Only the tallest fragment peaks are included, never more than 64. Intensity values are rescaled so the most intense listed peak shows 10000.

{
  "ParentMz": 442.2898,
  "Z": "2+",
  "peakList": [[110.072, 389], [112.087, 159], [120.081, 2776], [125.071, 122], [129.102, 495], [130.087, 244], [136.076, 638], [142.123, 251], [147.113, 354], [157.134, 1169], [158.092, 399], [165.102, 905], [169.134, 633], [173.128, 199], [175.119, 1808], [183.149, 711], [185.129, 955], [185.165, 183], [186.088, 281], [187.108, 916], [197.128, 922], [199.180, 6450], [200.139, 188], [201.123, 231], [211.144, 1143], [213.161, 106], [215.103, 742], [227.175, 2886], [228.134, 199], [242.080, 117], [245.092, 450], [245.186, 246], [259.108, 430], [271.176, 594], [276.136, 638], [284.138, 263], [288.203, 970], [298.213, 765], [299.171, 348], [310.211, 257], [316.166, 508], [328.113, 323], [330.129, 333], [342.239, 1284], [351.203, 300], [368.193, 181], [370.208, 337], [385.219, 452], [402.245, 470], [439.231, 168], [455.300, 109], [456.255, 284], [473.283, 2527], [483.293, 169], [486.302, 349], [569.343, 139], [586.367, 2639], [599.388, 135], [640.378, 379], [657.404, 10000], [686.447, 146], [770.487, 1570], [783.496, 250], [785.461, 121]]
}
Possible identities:
1. LIAIANLR | 55%
2. LLALANLR | 40%
Measured neutral mass: 882.565 Da
Peak assignments for the leading candidate: {"112.087": "Imm-R-NH3", "157.134": "internal IA-CO", "158.092": "y1-NH3", "175.119": "y1", "185.129": "internal IA", "186.088": "internal AN", "199.180": "a2", "200.139": "internal NL-CO", "227.175": "b2", "228.134": "internal NL", "271.176": "y2-NH3", "288.203": "y2", "298.213": "b3", "299.171": "internal IAN", "370.208": "internal AIAN", "385.219": "y3-NH3", "402.245": "y3", "456.255": "y4-NH3", "473.283": "y4", "569.343": "y5-NH3", "586.367": "y5", "640.378": "y6-NH3", "657.404": "y6", "770.487": "y7"}

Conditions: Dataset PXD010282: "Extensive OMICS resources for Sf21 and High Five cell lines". Species in the dataset: Spodoptera frugiperda and Trichoplusia ni. The sample: strain: Sf21; material: cells; extract: tryptic peptides, high pH reversed-phase prefractionated; method: MaxQuant Andromeda peak list, HCD FTMS. Enzyme: trypsin. Peaks come from MaxQuant's processed lists, in which most multiply charged fragments are given as 1+.